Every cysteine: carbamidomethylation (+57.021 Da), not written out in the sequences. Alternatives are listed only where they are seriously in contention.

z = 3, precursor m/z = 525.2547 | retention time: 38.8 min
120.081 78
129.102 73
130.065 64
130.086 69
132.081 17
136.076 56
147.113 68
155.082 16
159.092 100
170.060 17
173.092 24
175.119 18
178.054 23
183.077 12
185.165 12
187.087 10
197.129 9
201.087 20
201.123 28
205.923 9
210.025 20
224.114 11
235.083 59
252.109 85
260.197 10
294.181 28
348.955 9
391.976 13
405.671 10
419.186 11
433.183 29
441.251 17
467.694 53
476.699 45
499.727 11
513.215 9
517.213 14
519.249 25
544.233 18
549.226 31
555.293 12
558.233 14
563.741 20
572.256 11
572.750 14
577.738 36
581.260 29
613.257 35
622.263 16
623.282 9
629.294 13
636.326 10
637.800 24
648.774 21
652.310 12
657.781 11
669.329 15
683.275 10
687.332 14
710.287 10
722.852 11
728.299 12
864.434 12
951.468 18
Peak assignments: 129.102 -> y1-H2O, 130.086 -> y1-NH3, 136.076 -> imm. Y, 147.113 -> y1, 173.092 -> a2, 183.077 -> b2-H2O, 201.087 -> b2, 260.197 -> y2, 499.727 -> y9++, 519.249 -> p-H2O+++, 572.256 -> y10-H2O++, 572.750 -> y10-NH3++, 581.260 -> y10++, 637.800 -> y11++, 687.332 -> y12++, 722.852 -> y13++
Match: EAVLYVDSQEAALK and a calcium ion in place of two protons (+37.947 Da), position not fixed by the fragments (prob. 0.90)
Protein match: Ketimine reductase mu-crystallin (CRYM, Q14894); Residues: 243-256; Neutral mass: 1572.742 Da

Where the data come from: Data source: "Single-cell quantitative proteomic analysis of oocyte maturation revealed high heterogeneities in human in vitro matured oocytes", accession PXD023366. The sample comes from Homo sapiens. Recorded for this sample: material: oocyte (single cell); time: germinal vesicle stage; treatment: none (immature). The proteins were cleaved with trypsin. Instrument = Q Exactive HF; fragmentation = HCD.